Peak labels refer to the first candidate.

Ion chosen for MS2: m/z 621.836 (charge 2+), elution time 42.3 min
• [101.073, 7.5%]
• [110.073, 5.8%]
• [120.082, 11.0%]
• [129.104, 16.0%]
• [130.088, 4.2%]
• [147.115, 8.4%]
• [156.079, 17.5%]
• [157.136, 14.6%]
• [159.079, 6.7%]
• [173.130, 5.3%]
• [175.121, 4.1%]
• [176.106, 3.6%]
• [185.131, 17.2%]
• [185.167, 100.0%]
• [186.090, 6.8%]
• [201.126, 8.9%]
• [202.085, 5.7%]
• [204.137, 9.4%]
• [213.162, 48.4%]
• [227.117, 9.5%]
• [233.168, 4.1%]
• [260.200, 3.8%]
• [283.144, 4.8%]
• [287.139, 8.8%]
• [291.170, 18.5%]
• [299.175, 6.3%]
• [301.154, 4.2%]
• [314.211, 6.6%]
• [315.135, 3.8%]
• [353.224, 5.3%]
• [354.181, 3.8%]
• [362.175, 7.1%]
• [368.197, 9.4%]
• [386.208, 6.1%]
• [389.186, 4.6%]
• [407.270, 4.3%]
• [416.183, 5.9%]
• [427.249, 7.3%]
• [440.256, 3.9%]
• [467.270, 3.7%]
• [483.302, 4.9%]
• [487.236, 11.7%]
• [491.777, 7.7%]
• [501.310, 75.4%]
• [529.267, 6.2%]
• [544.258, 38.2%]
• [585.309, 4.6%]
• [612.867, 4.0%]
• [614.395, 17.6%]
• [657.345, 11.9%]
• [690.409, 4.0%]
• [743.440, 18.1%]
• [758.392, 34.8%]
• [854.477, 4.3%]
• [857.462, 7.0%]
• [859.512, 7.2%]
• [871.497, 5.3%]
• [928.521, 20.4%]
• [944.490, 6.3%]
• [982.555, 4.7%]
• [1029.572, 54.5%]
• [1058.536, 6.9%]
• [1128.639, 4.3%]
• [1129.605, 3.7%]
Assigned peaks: [(156.079, "y1 +H"), (227.117, "y2 +A"), (487.236, "y4 +PY"), (544.258, "y5 +G"), (657.345, "y6 +I"), (758.392, "y7 +T"), (857.462, "y8 +V"), (944.490, "y9 +S"), (1058.536, "y10 +N"), (185.131, "b2 +LA"), (299.175, "b3 +N"), (386.208, "b4 +S"), (368.197, "b4-H2O"), (467.270, "b5-H2O"), (157.136, "a2"), (283.144, "int(NSV-H2O)"), (301.154, "int(NSV)"), (314.211, "int(VTI)"), (389.186, "int(GPYA)"), (110.073, "immonium H")]
Best hit: LANSVTIGPYAH
Confidence: secure
Other possibilities: none close
PTMs: none; Chemical formula: C56H87N15O17; Bond coverage: 9 of 11; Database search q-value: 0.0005

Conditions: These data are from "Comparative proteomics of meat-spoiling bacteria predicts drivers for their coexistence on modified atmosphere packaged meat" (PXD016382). Sample conditions: material: bacterial cells; medium: meat simulation medium; time: exponential growth phase. The proteins were cleaved with trypsin. Instrument: Q Exactive HF-X (fragmentation by HCD).